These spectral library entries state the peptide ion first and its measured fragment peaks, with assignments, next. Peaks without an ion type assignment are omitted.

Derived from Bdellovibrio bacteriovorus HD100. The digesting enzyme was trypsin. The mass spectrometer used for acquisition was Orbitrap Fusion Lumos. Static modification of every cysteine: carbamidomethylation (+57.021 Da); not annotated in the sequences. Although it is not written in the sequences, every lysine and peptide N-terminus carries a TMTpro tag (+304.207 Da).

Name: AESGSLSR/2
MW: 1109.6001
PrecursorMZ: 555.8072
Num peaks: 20
175.119 64 y1+
245.124 33 y2-NH3+
305.213 8 intact tag
358.209 9 y3-NH3+
375.234 7 y3+
376.251 25 b1+
477.299 6 a2+
505.293 38 b2+
519.290 17 y5+
546.800 49 parent-H2O++
588.308 10 y6-H2O+
592.325 6 b3+
606.319 91 y6+
649.347 36 b4+
708.384 17 a5+
718.369 30 b5-H2O+
735.361 23 y7+
736.379 100 b5+
821.471 7 a6+
849.464 31 b6+
Confidence: confident, 99%

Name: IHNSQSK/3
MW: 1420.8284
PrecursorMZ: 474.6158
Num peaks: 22
110.071 41 imm H
252.109 6 internal-HN
278.182 35 b2++
305.213 18 intact tag
335.204 47 b3++
369.715 21 b4-H2O++
378.720 32 b4++
390.304 29 a1+
418.299 100 b1+
451.320 35 y1+
468.942 6 parent-NH3+++
477.261 4 b6-H2O++
494.264 5 y6-NH3++
527.364 9 a2+
538.352 63 y2+
555.359 37 b2+
649.381 15 y3-NH3+
666.412 13 y3+
669.398 8 b3+
753.441 18 y4+
849.481 4 y5-H2O+
867.486 8 y5+
Confidence: confident, 99%

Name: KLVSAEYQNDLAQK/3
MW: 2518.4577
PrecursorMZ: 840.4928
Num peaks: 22
369.266 13 b1++
451.320 66 y1+
475.338 15 b3++
518.853 13 b4++
554.372 17 b5++
562.355 16 y2-NH3+
579.377 51 y2+
618.892 75 b6++
650.415 77 y3+
700.426 26 b7++
700.929 32 b7++ isotope
763.498 33 y4+
764.452 20 b8++
870.480 14 b10-NH3++
878.987 81 b10++
879.488 100 b10++ isotope
935.527 15 b11++
949.673 20 b3+
971.047 14 b12++
992.569 22 y6+
1236.777 15 b6+
1399.839 15 b7+
Confidence: confident, 99%

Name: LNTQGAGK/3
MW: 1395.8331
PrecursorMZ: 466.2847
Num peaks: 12
305.215 34 intact tag
390.304 11 a1+
418.299 63 b1+
451.320 76 y1+
508.341 100 y2+
532.341 73 b2+
579.379 18 y3+
633.391 19 b3+
636.401 51 y4+
747.432 5 y5-NH3+
761.448 5 b4+
818.472 6 b5+
Confidence: confident, 99%

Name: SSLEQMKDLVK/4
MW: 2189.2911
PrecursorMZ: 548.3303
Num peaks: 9
305.214 21 intact tag
451.320 100 y1+
479.279 10 b2+
550.388 22 y2+
592.362 19 b3+
679.378 6 internal-MKD
721.409 16 b4+
764.416 18 b8++
849.466 5 b5+
Confidence: confident, 99%